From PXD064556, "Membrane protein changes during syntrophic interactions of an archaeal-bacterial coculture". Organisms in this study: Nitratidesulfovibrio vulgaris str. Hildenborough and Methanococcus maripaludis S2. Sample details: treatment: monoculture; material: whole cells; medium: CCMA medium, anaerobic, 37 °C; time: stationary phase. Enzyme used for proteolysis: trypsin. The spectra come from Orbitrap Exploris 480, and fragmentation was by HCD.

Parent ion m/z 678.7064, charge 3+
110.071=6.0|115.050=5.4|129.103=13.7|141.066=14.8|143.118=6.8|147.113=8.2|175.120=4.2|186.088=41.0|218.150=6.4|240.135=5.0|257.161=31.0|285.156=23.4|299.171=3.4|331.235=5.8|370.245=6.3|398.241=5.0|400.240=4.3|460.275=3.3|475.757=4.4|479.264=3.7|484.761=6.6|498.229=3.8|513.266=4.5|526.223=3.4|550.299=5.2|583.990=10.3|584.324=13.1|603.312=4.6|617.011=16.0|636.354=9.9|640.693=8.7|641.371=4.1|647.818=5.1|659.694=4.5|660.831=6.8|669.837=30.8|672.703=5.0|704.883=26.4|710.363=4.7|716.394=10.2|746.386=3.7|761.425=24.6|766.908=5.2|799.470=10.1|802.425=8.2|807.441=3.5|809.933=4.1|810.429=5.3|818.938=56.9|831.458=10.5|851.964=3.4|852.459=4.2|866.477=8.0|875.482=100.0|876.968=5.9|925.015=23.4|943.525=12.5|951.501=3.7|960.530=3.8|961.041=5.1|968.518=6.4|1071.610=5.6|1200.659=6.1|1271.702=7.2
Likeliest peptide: GGAVLDIHAEKGSPNKELAK [0.99]
Theoretical neutral mass: 2033.0906 Da; Error: +3.3 ppm; Cleavages seen: 16 of 19; Taxon: Methanococcus maripaludis
Ion assignments:
147.113 y1
218.150 y2
331.235 y3
460.275 y4
799.470 y7
400.240 y7²⁺
943.525 y9
1071.610 y10
1200.659 y11
1271.702 y12
636.354 y12²⁺
704.883 y13²⁺
761.425 y14²⁺
818.938 y15²⁺
875.482 y16²⁺
925.015 y17²⁺
617.011 y17³⁺
960.530 y18²⁺
640.693 y18³⁺
659.694 y19³⁺
115.050 b2
186.088 b3
285.156 b4
398.241 b5
513.266 b6
129.103 y1-H2O
809.933 y15-H2O²⁺
810.429 y15-NH3²⁺
866.477 y16-H2O²⁺
257.161 a4
370.245 a5
672.703 precursor-H2O³⁺
479.264 internal LDIH
110.071 immonium H